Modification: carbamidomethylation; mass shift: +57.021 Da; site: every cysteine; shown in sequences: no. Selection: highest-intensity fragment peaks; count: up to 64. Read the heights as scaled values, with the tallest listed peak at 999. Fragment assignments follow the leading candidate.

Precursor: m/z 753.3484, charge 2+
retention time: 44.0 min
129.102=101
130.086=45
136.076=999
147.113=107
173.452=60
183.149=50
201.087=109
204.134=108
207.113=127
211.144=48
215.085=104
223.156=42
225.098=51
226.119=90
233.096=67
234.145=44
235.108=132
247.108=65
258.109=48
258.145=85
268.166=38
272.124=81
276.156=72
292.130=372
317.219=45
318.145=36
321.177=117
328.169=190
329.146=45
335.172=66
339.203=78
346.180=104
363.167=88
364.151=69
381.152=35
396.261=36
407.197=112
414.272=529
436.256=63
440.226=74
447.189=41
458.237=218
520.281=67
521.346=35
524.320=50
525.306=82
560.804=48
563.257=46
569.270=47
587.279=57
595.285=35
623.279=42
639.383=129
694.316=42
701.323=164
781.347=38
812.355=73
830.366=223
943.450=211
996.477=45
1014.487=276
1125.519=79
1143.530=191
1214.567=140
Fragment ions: y1 147.113, y2 234.145, y3 321.177, y4 458.237, y5 587.279, y6 701.323, y7 830.366, y8 943.450, y9 1014.487, y10 1143.530, y11 1214.567, b3 292.130, b4 363.167, y1-H2O 129.102, y1-NH3 130.086, y4-H2O 440.226, y5-H2O 569.270, y7-H2O 812.355, y9-H2O 996.477, y10-H2O 1125.519, y10-H2O++ 563.257, a4 335.172, internal AE 201.087, internal AY-CO 207.113, internal HS 225.098, internal AY 235.108, internal AEA 272.124, internal YAE 364.151, internal NEH 381.152, imm. Y 136.076
Assignment: GAYAEALENEHSSK
Probability correct: 99%
PTMs: none; Chemical formula: C63H96N18O25; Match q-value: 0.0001; Taxon: Fusobacterium nucleatum; Observed mass: 1504.682 Da; Order not shown by the fragments: G1-Y3

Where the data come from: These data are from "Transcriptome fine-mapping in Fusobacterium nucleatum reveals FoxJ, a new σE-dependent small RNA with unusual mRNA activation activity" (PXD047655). Taxonomy: Fusobacterium nucleatum subsp. nucleatum ATCC 23726. Digested with trypsin. Instrument and fragmentation method: Orbitrap Fusion, HCD.